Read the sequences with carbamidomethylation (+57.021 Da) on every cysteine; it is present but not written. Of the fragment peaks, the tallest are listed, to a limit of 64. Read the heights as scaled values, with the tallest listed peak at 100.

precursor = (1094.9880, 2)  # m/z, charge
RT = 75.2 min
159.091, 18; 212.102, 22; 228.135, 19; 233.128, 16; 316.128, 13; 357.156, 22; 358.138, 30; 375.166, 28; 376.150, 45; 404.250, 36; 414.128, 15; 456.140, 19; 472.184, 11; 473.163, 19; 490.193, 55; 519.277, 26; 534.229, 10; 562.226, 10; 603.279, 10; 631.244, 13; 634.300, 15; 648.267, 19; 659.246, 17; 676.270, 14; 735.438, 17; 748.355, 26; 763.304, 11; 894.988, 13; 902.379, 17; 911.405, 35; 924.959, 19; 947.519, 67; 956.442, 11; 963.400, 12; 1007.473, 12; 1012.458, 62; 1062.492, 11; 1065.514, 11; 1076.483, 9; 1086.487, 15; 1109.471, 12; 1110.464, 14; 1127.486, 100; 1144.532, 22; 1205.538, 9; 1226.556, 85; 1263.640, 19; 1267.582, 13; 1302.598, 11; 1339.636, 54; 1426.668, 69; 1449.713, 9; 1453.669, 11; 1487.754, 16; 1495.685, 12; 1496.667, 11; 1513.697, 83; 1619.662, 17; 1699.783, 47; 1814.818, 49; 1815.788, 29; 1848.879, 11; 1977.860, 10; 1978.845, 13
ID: NPYDWSSLVDTYNDDGSLK [0.99]
Modifications: none | Theoretical neutral mass: 2187.9597 Da | Explained intensity: 68% | Bond coverage: 14 of 18 | From protein: TonB-dependent receptor, plug (PBR_0181, D8DZX4)
Peak assignments: 1127.49 is y10, 1226.56 is y11, 1513.70 is y14, 1426.67 is y13, 1012.46 is y9, 490.19 is b4, 1339.64 is y12, 1814.82 is y16, 1699.78 is y15, 376.15 is internal PYD, 404.25 is y4, 911.41 is y8, 358.14 is b3-17, 375.17 is b3, 519.28 is y5, 748.36 is y7, 357.16 is b3-18, 212.10 is b2, 473.16 is b4-17, 159.09 is immonium W, 659.25 is b5-17, 634.30 is y6, 1086.49 is precursor-17(2+), 676.27 is b5, 1110.46 is y10-17, 1495.69 is y14-18, 1109.47 is y10-18, 1496.67 is y14-17, 763.30 is b6, 472.18 is b4-18, 1062.49 is b9, 1977.86 is y17, 562.23 is internal PYDW

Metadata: The analysed material came from Segatella baroniae B14. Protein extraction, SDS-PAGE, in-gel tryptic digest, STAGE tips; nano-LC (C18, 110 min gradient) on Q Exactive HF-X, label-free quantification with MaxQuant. The sample: strain: B14; material: cells; medium: M2-B. Digest: trypsin. Spectra were acquired by HCD fragmentation.